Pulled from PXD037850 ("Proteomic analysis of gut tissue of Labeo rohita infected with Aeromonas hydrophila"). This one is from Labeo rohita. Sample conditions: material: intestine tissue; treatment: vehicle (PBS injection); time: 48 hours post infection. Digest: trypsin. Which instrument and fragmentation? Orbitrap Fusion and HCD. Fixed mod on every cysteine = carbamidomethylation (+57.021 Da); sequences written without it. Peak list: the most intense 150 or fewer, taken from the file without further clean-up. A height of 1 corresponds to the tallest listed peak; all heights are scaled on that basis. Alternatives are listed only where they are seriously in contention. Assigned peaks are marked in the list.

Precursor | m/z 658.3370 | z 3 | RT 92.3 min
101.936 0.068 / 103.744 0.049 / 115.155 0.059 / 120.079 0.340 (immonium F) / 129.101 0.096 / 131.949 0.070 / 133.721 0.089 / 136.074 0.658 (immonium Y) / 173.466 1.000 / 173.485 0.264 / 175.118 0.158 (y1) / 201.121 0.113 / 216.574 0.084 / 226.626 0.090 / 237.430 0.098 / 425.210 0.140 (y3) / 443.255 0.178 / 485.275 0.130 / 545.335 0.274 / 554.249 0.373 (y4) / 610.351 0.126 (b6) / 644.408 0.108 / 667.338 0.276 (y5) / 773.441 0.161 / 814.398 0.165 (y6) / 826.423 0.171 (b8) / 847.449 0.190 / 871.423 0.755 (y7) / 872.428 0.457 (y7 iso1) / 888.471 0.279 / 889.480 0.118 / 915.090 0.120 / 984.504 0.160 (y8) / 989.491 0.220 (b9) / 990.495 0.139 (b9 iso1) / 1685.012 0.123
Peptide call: DKGPIVESYIGFIESYR
Confidence: secure
Other contenders: n/a
Molecular formula: C91H137N21O28
Calculated mass: 1971.9942 Da
Precursor error: -2.5 ppm
Matched intensity: 52%
Backbone bonds with an ion: 9 of 16
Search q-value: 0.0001
Source protein: Dipeptidyl peptidase 3 (ROHU_020567, A0A498N600)
Organism: Labeo rohita
Neutral mass: 1971.989 Da
Residues the ladder does not order: D1-V6, E7-S8, S15-Y16